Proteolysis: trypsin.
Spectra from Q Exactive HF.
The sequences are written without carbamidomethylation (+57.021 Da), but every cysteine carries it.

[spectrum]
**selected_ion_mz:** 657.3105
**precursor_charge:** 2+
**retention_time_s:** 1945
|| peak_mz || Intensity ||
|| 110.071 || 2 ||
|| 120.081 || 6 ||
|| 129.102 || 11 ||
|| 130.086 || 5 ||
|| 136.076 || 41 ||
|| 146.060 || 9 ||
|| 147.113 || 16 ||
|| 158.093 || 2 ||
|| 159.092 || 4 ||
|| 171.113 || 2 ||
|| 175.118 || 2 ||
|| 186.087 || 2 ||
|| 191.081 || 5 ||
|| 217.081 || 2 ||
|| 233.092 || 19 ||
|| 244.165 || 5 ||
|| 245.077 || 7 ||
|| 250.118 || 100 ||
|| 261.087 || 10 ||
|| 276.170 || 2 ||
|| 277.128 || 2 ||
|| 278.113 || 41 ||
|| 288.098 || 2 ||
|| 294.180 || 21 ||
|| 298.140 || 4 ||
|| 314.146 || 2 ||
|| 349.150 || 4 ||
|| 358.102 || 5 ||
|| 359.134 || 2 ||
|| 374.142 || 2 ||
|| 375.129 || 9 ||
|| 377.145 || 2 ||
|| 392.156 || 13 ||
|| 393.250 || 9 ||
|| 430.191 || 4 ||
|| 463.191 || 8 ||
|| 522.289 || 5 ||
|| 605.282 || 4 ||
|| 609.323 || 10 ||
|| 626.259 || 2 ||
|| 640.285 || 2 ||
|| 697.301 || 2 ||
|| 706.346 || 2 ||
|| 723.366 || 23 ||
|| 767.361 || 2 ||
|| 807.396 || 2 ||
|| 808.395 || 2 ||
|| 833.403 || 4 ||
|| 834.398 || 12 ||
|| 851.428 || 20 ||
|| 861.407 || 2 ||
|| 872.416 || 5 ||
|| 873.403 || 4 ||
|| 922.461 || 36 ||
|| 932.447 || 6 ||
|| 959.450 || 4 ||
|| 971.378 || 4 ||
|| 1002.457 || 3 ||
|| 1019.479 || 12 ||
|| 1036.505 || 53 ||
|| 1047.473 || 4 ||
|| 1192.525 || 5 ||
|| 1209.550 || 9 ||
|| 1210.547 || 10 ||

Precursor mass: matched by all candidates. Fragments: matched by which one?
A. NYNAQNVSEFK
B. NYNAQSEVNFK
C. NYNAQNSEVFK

Option C, NYNAQNSEVFK. Match counts for b and y ions: 10 for A, 9 for B and 12 for C.

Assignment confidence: 99%
Labelled peaks: [(147.113, "y1"), (294.180, "y2"), (393.250, "y3"), (522.289, "y4"), (609.323, "y5"), (723.366, "y6"), (851.428, "y7"), (922.461, "y8"), (1036.505, "y9"), (278.113, "b2"), (392.156, "b3"), (463.191, "b4"), (129.102, "y1-H2O"), (130.086, "y1-NH3"), (276.170, "y2-H2O"), (706.346, "y6-NH3"), (834.398, "y7-NH3"), (1019.479, "y9-NH3"), (261.087, "b2-NH3"), (374.142, "b3-H2O"), (375.129, "b3-NH3"), (250.118, "a2"), (158.093, "int(NA-CO)"), (186.087, "int(NA)"), (217.081, "int(SE)"), (314.146, "int(NAQ)"), (349.150, "int(YNA)"), (430.191, "int(NSEV)"), (120.081, "F immonium"), (136.076, "Y immonium")]